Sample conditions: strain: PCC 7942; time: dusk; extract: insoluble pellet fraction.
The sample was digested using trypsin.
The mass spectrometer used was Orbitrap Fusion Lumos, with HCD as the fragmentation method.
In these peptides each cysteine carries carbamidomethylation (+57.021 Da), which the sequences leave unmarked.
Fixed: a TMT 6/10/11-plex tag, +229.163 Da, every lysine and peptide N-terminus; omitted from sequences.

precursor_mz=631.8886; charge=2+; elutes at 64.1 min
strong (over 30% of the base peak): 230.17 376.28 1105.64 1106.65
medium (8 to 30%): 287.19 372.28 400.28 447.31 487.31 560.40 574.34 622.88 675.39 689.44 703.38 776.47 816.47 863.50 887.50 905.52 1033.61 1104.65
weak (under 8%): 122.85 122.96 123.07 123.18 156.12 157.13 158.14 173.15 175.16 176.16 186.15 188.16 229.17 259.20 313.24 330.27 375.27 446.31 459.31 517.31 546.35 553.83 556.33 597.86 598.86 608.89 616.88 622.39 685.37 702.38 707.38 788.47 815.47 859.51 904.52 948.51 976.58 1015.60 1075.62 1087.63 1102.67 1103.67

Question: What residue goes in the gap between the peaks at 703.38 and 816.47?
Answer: Between the peaks lies a gap of 113.09, matching leucine or isoleucine (L/I), for which the residue mass is 113.08.

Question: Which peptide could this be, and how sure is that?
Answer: GLSSELAK
Probability correct: 99%
Also possible: none in contention

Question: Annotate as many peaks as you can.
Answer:
intact tag 230.17
a(1) 259.20
b(1) 287.19
a(2) 372.28
y(1) 376.28
b(2) 400.28
y(2) 447.31
a(3) 459.31
b(3) 487.31
a(4) 546.35
b(4)-H2O 556.33
y(3) 560.40
b(4) 574.34
precursor-H2O++ 622.88
a(5) 675.39
b(5)-H2O 685.37
y(4) 689.44
b(5) 703.38
y(5) 776.47
a(6) 788.47
b(6) 816.47
a(7) 859.51
y(6) 863.50
b(7) 887.50
y(7) 976.58